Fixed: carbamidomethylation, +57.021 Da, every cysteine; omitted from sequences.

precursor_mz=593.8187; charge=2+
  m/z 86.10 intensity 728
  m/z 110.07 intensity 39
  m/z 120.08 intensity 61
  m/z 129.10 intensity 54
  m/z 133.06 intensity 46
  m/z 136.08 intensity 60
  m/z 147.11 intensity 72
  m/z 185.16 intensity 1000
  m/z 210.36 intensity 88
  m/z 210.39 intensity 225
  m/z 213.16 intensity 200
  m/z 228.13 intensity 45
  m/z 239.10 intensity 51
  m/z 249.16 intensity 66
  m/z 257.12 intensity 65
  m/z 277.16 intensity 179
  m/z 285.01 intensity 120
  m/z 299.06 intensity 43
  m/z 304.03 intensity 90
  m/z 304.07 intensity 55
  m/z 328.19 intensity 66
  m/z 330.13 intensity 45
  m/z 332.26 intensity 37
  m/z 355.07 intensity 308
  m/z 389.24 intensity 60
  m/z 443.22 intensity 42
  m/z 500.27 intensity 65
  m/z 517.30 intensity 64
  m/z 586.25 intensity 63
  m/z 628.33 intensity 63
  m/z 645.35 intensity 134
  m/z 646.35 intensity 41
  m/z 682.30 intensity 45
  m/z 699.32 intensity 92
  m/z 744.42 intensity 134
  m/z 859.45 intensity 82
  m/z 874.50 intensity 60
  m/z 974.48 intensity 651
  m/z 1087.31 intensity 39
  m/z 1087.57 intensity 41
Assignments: 147.11 = y1, 389.24 = y3, 517.30 = y4, 645.35 = y5, 744.42 = y6, 859.45 = y7, 974.48 = y8, 1087.57 = y9, 213.16 = b2, 328.19 = b3, 443.22 = b4, 129.10 = y1-H2O, 500.27 = y4-NH3, 628.33 = y5-NH3, 185.16 = a2, 228.13 = internal VQ, 257.12 = internal QQ, 330.13 = internal DDV, 86.10 = immonium L/I
Proposed peptide: VIDDVQQLEK
Posterior probability: 0.99
Mods: none | Monoisotopic mass: 1185.6241 Da | Precursor error: -1.1 ppm | Explained intensity: 67% | Bond coverage: 8 of 9 | Order not fixed by the main ion series: L8-E9

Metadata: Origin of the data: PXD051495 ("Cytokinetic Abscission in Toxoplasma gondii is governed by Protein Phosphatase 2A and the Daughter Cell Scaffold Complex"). Biological source: Toxoplasma gondii. Enzyme used for proteolysis: trypsin. Acquired on Q Exactive HF.